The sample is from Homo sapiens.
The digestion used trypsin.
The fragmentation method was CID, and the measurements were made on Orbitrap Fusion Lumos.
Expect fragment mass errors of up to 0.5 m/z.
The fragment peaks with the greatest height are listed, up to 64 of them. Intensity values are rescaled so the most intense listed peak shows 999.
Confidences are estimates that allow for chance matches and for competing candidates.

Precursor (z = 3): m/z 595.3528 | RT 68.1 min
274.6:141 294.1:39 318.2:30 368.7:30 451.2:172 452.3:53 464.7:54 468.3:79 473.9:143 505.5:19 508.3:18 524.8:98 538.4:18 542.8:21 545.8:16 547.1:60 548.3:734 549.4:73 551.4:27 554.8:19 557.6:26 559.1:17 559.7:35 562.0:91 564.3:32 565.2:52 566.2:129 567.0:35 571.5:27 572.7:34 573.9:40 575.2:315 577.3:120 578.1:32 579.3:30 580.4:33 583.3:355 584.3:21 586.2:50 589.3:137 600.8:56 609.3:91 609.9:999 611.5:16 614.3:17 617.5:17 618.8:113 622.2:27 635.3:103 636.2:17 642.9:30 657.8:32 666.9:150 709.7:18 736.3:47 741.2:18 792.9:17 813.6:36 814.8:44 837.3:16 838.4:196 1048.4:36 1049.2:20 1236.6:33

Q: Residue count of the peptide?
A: Its length is 11 residues.

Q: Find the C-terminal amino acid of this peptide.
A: K (lysine).

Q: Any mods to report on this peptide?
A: Affirmative: a TMTpro tag on the N-terminus and a TMTpro tag on K11.

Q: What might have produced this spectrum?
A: [TMTpro]-FGISEPLTSPK[TMTpro] 0.99

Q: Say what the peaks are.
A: y_1 at 451.2 | y_2 at 548.3 | y_2^2+ at 274.6 | y_3 at 635.3 | y_3^2+ at 318.2 | y_4 at 736.3 | y_4^2+ at 368.7 | y_6^2+ at 473.9 | y_10^2+ at 666.9 | b_3 at 622.2 | b_5 at 838.4 | b_6^2+ at 468.3 | b_7 at 1048.4 | b_7^2+ at 524.8 | b_8^2+ at 575.2 | b_9 at 1236.6 | b_9^2+ at 618.8 | y_8-18^2+ at 572.7 | b_8-18^2+ at 566.2 | b_9-18^2+ at 609.9 | precursor-18^3+ at 589.3 | y_2 isotope at 549.4 | y_3 isotope at 636.2

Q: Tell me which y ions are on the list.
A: y1, y2, y3, y4, y6 and y10.

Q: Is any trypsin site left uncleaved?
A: Zero missed sites.

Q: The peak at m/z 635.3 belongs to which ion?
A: For m/z 635.3, the assignment is y_3: the last 3 residues (SPK), charge 1+.